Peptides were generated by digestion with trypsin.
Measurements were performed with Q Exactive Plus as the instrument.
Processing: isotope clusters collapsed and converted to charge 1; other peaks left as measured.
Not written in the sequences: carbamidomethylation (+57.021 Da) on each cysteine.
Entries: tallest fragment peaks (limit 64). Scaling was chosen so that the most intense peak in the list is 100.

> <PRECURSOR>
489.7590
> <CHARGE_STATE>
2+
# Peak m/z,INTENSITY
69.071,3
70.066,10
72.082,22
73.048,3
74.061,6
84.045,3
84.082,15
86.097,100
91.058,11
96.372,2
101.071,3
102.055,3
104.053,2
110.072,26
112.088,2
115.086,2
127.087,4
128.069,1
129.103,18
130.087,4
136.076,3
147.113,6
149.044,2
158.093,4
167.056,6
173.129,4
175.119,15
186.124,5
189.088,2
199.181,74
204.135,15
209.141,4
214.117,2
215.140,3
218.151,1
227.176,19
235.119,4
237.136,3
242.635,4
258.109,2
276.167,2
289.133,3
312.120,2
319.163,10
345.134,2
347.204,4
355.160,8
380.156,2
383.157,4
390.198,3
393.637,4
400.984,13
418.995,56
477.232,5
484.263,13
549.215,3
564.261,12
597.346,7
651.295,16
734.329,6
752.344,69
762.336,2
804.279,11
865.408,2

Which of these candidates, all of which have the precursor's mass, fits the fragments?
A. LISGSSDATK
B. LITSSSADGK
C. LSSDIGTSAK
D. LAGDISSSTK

LITSSSADGK, listed as B.

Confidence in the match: almost certain
Fragment annotation:
| m/z | ion |
|---|---|
| 147.11 | y1+ |
| 204.14 | y2+ |
| 319.16 | y3+ |
| 390.20 | y4+ |
| 477.23 | y5+ |
| 564.26 | y6+ |
| 651.30 | y7+ |
| 752.34 | y8+ |
| 227.18 | b2+ |
| 129.10 | y1-H2O+ |
| 130.09 | y1-NH3+ |
| 186.12 | y2-H2O+ |
| 734.33 | y8-H2O+ |
| 199.18 | a2+ |
| 189.09 | int TS |
| 215.14 | int IT |
| 74.06 | immonium T |
| 84.08 | immonium K-NH3 |
| 86.10 | immonium L/I |